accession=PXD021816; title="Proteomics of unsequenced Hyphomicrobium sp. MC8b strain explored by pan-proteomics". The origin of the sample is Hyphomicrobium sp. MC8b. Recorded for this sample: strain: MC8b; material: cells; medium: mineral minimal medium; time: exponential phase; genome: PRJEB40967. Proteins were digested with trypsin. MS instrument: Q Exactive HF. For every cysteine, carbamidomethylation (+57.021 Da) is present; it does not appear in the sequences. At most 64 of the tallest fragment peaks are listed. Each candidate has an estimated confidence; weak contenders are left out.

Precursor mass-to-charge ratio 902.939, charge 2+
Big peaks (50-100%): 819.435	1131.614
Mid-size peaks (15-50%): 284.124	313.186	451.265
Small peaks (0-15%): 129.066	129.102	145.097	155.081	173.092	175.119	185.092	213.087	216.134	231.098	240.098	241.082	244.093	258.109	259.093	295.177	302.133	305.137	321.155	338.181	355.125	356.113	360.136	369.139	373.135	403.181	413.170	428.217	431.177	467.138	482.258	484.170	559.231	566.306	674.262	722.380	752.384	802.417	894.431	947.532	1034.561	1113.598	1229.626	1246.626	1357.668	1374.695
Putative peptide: ATEEQDPSKPGVDIYR
Assignment confidence: very high, 99%
Mods: none
Theoretical neutral mass: 1803.8639 Da
Share of listed intensity explained: 93%
Cleavages seen: 12 of 15
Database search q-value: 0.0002
Residues whose order the peaks leave open: A1-T2, G11-D13
Annotation: 145.10 a2 | 155.08 b2-18 | 173.09 b2 | 175.12 y1 | 185.09 PS internal | 213.09 DP internal | 216.13 SK internal | 231.10 TE internal | 240.10 EQ-18 internal | 241.08 EE-18 internal | 244.09 QD internal | 258.11 EQ internal | 259.09 EE internal | 284.12 b3-18 | 295.18 PSK-18 internal | 302.13 b3 | 313.19 PSK internal | 321.16 y2-17 | 338.18 y2 | 355.13 EQD-18 internal | 360.14 TEE internal | 373.14 EQD internal | 403.18 a4 | 413.17 b4-18 | 431.18 b4 | 451.27 y3 | 482.26 PGVDI internal | 559.23 b5 | 566.31 y10^2 | 674.26 b6 | 722.38 y6 | 752.38 y13^2 | 802.42 y7-17 | 819.44 y7 | 894.43 p-17^2 | 947.53 y8 | 1034.56 y9 | 1113.60 y10-18 | 1131.61 y10 | 1229.63 y11-17 | 1246.63 y11 | 1357.67 y12-17 | 1374.70 y12